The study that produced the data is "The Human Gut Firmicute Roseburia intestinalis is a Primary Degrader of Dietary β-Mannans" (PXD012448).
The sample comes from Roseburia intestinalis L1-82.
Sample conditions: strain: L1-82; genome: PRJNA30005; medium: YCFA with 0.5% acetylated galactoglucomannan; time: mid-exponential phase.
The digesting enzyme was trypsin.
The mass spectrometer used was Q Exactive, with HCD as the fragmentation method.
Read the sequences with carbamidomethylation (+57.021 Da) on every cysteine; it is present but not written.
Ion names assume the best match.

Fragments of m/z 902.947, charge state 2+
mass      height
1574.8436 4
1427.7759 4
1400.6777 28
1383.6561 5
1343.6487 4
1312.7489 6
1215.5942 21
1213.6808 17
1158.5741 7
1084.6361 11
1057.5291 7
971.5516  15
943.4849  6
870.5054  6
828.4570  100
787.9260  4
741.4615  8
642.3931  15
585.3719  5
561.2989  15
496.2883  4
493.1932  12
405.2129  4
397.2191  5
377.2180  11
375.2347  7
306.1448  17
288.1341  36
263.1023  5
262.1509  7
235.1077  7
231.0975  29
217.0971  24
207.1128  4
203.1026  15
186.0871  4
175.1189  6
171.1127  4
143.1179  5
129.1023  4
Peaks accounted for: y8 at 828.4570, b3-H2O at 288.1341, y14 at 1400.6777, b2-H2O at 217.0971, y12 at 1215.5942, b3 at 306.1448, y5 at 561.2989, a4 at 377.2180, y10 at 1057.5291, y2 at 262.1509, b2 at 235.1077, y11 at 1158.5741, y3 at 375.2347, y1 at 175.1189, y9 at 943.4849, int(AV-CO) at 143.1179, y14-NH3 at 1383.6561, int(GQ) at 186.0871, b4 at 405.2129, a2 at 207.1128, y13 at 1343.6487, int(AV) at 171.1127
Leading candidate: FSAVGQGTNDPGLGELSR (99%)
PTMs: none; Explained intensity: 66%; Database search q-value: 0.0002; Protein match: Bacterial stress protein (yceC, C7G893); Organism: Roseburia intestinalis; Observed mass: 1803.879 Da